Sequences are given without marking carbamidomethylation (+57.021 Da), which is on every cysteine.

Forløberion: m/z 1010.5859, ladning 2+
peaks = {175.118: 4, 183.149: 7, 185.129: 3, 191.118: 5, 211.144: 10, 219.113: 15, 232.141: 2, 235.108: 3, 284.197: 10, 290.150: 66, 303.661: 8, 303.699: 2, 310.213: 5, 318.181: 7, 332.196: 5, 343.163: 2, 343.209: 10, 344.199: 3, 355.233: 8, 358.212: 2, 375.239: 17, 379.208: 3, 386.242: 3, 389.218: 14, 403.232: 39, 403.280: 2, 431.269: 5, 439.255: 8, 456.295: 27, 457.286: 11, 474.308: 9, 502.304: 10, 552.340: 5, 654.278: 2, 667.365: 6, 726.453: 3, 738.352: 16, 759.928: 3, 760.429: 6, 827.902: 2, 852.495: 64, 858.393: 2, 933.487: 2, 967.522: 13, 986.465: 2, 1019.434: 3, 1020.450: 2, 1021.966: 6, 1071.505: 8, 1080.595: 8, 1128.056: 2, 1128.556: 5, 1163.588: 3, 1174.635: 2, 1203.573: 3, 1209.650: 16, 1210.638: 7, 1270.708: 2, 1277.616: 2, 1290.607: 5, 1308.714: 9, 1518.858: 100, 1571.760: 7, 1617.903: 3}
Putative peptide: AFALVPLVEIDPALDIPAR - 0.99
PTMs: none
Calculated mass: 2019.1405 Da
Mass error: +8.3 ppm
Backbone bonds with an ion: 12 of 18
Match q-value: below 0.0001
Protein: 2-amino-4-hydroxy-6-hydroxymethyldihydropteridine pyrophosphokinase (VL15_02440, A0A0J5XDH1)
Location: 121-139
Order not shown by the fragments: A1-F2, P6-L7, P12-D15, P17-A18
What each peak is: {"y1": 175.12, "y3": 343.21, "y4": 456.30, "y8": 852.50, "y9": 967.52, "y10": 1080.60, "y11": 1209.65, "y12": 1308.71, "y14": 1518.86, "y14(2+)": 759.93, "y15": 1617.90, "b2": 219.11, "b3": 290.15, "b4": 403.23, "b5": 502.30, "a2": 191.12, "a4": 375.24, "a5": 474.31, "PL-CO internal": 183.15, "AL internal": 185.13, "PL internal": 211.14, "ALV internal": 284.20, "LVP internal": 310.21, "FAL internal": 332.20, "PLVE internal": 439.26, "PLVEI internal": 552.34, "PLVEID internal": 667.37}

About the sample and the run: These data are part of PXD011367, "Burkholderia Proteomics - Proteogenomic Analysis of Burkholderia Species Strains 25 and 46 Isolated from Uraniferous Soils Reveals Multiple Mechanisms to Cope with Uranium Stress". The sample material stems from Burkholderia sp. H5.7(2011). Sample conditions: strain: SRS-46; genome: SAMN08567954; material: cells; treatment: untreated (no uranium); dose: 0 µM uranium; time: 1 day; medium: 4 M medium with 0.04% yeast extract. The peptides come from proteins digested with trypsin. Acquisition instrument: Q Exactive.